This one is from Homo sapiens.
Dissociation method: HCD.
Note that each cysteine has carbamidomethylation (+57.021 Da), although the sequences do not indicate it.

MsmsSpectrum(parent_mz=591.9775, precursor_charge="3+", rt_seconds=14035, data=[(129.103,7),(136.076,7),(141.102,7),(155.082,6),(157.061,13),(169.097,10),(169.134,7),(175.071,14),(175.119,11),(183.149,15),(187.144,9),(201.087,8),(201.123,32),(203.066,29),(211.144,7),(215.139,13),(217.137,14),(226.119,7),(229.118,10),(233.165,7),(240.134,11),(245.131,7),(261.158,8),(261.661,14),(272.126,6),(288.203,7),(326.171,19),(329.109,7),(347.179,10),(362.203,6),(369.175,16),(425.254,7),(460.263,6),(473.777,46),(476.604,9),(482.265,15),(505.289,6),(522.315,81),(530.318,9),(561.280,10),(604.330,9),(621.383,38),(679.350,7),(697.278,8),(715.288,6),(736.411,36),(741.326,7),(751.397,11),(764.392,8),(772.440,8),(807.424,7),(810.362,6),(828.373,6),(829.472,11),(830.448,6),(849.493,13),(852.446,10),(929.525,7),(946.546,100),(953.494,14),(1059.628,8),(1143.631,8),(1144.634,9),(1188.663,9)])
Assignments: 175.119 is y1 +R, 288.203 is y2 +I, 522.315 is y4 +PH, 261.661 is y4^2+, 621.383 is y5 +V, 736.411 is y6 +D, 849.493 is y7 +L, 946.546 is y8 +P, 473.777 is y8^2+, 1059.628 is y9 +L, 530.318 is y9^2+, 1188.663 is y10 +E, 203.066 is b2 +SD, 715.288 is b8, 828.373 is b9 +L, 505.289 is y4-NH3, 929.525 is y8-NH3, 329.109 is b4-H2O, 697.278 is b8-H2O, 810.362 is b9-H2O, 175.071 is a2, 141.102 is int(PA-CO), 155.082 is int(GP), 169.097 is int(PA), 183.149 is int(LP-CO), 201.087 is int(AE), 201.123 is int(LD-CO), 211.144 is int(LP), 226.119 is int(GPA), 229.118 is int(LD), 240.134 is int(PAA), 272.126 is int(AAE), 326.171 is int(PLD), 369.175 is int(PAAE)
Candidate: SDSGPAAELPLDVPHIR
Reliability: near certain
Other contenders: n/a
Molecular formula: C77H124N22O26
Calculated mass: 1772.9057 Da
Matched intensity: 70%
Bonds covered: 10 of 16
Measured neutral mass: 1772.911 Da